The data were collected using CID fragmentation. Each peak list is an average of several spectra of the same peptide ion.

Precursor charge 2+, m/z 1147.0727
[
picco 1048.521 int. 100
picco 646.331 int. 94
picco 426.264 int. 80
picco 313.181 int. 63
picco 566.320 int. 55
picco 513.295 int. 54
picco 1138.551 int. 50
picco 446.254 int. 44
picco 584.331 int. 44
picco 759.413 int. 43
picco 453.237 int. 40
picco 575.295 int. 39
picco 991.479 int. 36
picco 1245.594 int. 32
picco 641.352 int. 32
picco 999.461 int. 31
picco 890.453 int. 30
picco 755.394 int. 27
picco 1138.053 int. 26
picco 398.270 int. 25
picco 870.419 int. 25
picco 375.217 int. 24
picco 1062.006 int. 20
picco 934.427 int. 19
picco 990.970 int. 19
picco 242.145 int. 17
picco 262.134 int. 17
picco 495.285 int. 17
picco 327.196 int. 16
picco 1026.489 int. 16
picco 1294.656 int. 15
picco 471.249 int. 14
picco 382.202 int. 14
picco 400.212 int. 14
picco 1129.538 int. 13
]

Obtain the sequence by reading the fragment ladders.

The precursor is at m/z 1147.0727, its charge is 2+, and its neutral mass is 2292.131 Da.

y ions in order from the C-terminus, measured from water plus a proton (19.018):
y2 262.134: +243.116 = a gap consistent with D + K, or G + W, or R + S
y3 375.217: +113.083 = L/I
y4 446.254: +71.037 = A
y5 575.295: +129.041 = E
y6 646.331: +71.036 = A
y7 759.413: +113.082 = L/I
y8 890.453: +131.040 = M
y10 1048.521: +158.068 = a gap consistent with A + S, or G + T
y12 1294.656: +246.135 = a gap consistent with F + V
From the end of the y ladder to the whole peptide (MH+): 998.48 = an unread stretch

b ladder, read from the N-terminal end, beginning with a proton (1.007):
b 242.145: +241.138 = a gap consistent with L/I + Q
b 313.181: +71.036 = A
b 426.264: +113.083 = L/I
b 513.295: +87.031 = S
b 584.331: +71.036 = A
b 641.352: +57.021 = G
b 755.394: +114.042 = N
b 870.419: +115.025 = D
b 999.461: +129.042 = E
b 1245.594: +246.133 = a gap consistent with F + V

So far the sequence reads <241.138>ALSAGNDE<246.133><158.068>MLAEAL<243.116>, with masses in place of the unread parts. Read L as L or I.

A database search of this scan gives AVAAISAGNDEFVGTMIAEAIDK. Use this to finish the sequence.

AVA accounts for the 241.138 gap (calc. 241.143).
FV accounts for the 246.133 gap (calc. 246.137).
GT accounts for the 158.068 gap (calc. 158.069).
DK accounts for the 243.116 gap (calc. 243.122).
Its calculated mass is 2292.131 Da, and the precursor gives 2292.131.

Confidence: confident
Marked peaks: 1048.52 y(10) | 646.33 y(6) | 426.26 b(5) | 313.18 b(4) | 566.32 b(7)-H2O | 513.30 b(6) | 1138.55 parent-NH3²⁺ | 446.25 y(4) | 584.33 b(7) | 759.41 y(7) | 575.30 y(5) | 991.48 y(19)²⁺ 13C | 1245.59 b(13) | 641.35 b(8) | 999.46 b(11) | 890.45 y(8) | 755.39 b(9) | 1138.05 parent-H2O²⁺ | 398.27 a(5) | 870.42 b(10) | 375.22 y(3) | 1062.01 y(21)²⁺ | 934.43 y(18)²⁺ | 990.97 y(19)²⁺ | 242.15 b(3) | 262.13 y(2) | 495.29 b(6)-H2O | 1026.49 y(20)²⁺ | 1294.66 y(12)